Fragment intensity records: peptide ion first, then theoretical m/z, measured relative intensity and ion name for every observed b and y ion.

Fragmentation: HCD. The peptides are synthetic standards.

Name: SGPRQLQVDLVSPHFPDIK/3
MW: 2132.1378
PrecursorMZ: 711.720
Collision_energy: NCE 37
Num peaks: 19
147.113 84 y(1)
260.197 77 y(2)
320.182 16 b(6)(2+)
384.212 34 b(7)(2+)
398.215 14 b(4)
472.277 53 y(4)
491.259 35 b(9)(2+)
526.273 16 b(5)
619.345 36 y(5)
639.357 32 b(6)
756.404 20 y(6)
767.416 47 b(7)
853.457 27 y(7)
937.481 13 b(17)(2+)
940.489 17 y(8)
981.511 100 b(9)
1039.557 11 y(9)
1094.595 28 b(10)
1193.664 17 b(11)

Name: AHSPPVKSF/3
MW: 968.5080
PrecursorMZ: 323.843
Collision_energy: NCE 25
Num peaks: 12
166.086 26 y(1)
209.103 52 b(2)
245.624 3 b(5)(2+)
253.118 13 y(2)
289.171 9 y(5)(2+)
296.135 90 b(3)
381.213 100 y(3)
393.188 59 b(4)
480.282 66 y(4)
490.241 10 b(5)
577.334 41 y(5)
589.309 3 b(6)

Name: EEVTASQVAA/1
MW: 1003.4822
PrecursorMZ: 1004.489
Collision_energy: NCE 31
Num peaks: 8
161.092 8 y(2)
259.092 100 b(2)
358.161 81 b(3)
459.209 40 b(4)
530.246 51 b(5)
617.278 28 b(6)
745.336 34 b(7)
844.405 30 b(8)

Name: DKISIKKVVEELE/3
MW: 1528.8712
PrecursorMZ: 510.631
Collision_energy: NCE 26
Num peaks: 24
148.060 100 y(1)
244.129 14 b(2)
261.145 23 y(2)
357.213 11 b(3)
390.187 1 y(3)
407.263 2 b(7)(2+)
444.245 3 b(4)
456.797 3 b(8)(2+)
506.332 10 b(9)(2+)
519.230 1 y(4)
557.329 5 b(5)
570.853 11 b(10)(2+)
587.340 2 y(10)(2+)
618.298 1 y(5)
635.374 76 b(11)(2+)
643.882 9 y(11)(2+)
685.424 2 b(6)
691.916 88 b(12)(2+)
717.367 1 y(6)
813.519 1 b(7)
845.461 1 y(7)
912.588 1 b(8)
1011.656 1 b(9)
1140.699 2 b(10)

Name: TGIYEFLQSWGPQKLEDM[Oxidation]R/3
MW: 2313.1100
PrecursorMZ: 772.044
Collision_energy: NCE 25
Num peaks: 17
159.076 9 b(2)
175.119 7 y(1)
272.160 43 b(3)
322.154 19 y(2)
435.224 10 b(4)
516.761 7 y(8)(2+)
545.271 24 y(9)(2+)
564.266 9 b(5)
681.827 27 y(11)(2+)
711.335 8 b(6)
745.856 30 y(12)(2+)
802.398 40 y(13)(2+)
824.419 10 b(7)
875.933 55 y(14)(2+)
935.461 6 y(7)
940.454 75 y(15)(2+)
1021.986 100 y(16)(2+)

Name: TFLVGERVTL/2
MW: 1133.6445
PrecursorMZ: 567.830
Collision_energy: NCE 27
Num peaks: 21
132.102 2 y(1)
233.150 5 y(2)
249.123 71 b(2)
362.207 42 b(3)
387.229 1 y(7)(2+)
402.224 1 b(7)(2+)
443.771 5 y(8)(2+)
451.758 1 b(8)(2+)
461.276 5 b(4)
488.319 4 y(4)
502.282 1 b(9)(2+)
517.306 1 y(9)(2+)
518.297 1 b(5)
617.362 7 y(5)
674.383 100 y(6)
773.452 81 y(7)
803.441 3 b(7)
886.536 84 y(8)
902.509 7 b(8)
1003.557 3 b(9)
1033.604 2 y(9)